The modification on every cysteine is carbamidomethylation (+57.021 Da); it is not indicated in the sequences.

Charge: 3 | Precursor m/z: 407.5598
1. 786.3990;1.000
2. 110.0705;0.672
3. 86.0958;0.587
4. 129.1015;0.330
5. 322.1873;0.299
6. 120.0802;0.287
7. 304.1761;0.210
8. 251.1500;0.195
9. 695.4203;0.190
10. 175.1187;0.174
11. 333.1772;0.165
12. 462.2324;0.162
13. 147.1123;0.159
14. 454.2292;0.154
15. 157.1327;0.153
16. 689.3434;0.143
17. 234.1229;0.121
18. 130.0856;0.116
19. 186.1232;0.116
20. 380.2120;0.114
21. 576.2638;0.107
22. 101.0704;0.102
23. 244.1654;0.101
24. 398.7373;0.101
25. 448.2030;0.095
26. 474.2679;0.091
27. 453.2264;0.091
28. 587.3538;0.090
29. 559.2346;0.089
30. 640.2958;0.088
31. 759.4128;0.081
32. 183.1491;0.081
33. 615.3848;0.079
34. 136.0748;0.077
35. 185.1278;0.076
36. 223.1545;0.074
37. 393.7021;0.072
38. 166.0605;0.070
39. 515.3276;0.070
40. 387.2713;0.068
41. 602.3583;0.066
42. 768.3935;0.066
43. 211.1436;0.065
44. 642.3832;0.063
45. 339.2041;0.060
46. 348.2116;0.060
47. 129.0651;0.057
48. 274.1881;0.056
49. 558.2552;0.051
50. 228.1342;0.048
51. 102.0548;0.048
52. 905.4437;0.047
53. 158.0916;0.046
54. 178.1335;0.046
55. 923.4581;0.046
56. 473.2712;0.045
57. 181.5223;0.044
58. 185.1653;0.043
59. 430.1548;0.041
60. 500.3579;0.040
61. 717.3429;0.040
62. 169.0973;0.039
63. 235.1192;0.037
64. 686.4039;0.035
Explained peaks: y1 +K 147.1123, y3 +GE 333.1772, y4 +D 448.2030, y5 +Q 576.2638, y6 +L 689.3434, y7 +P 786.3990, y7++ 393.7021, y8 +H 923.4581, y8++ 462.2324, b2 +IA 185.1278, y1-H2O 129.1015, y1-NH3 130.0856, y5-H2O 558.2552, y5-NH3 559.2346, y7-H2O 768.3935, y8-H2O 905.4437, y8-H2O++ 453.2264, a2 157.1327, PL-CO internal 183.1491, PL internal 211.1436, LH-CO internal 223.1545, HP internal 235.1192, LH internal 251.1500, ALH internal 322.1873, PLQ internal 339.2041, QDGE internal 430.1548, PLQD internal 454.2292, PLQDGE internal 640.2958, imm L/I 86.0958, imm Q 101.0704, imm E 102.0548, imm H 110.0705
Peptide: IALHPLQDGEK [0.99]
Modifications: none
Error: +1.2 ppm
Cleavages seen: 8 of 10
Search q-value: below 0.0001
Source protein: Uncharacterized protein (TGME49_229790, S8F059)
Position in protein: 509-519
Protein's organism: Toxoplasma gondii
Measured neutral mass: 1219.658 Da

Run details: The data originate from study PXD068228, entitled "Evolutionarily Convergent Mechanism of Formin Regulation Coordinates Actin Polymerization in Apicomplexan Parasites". Organism: Toxoplasma gondii ME49. Recorded for this sample: strain: ME49; extract: in-gel tryptic digest. Proteins were cut into peptides with trypsin. Instrument for these spectra: Orbitrap Eclipse.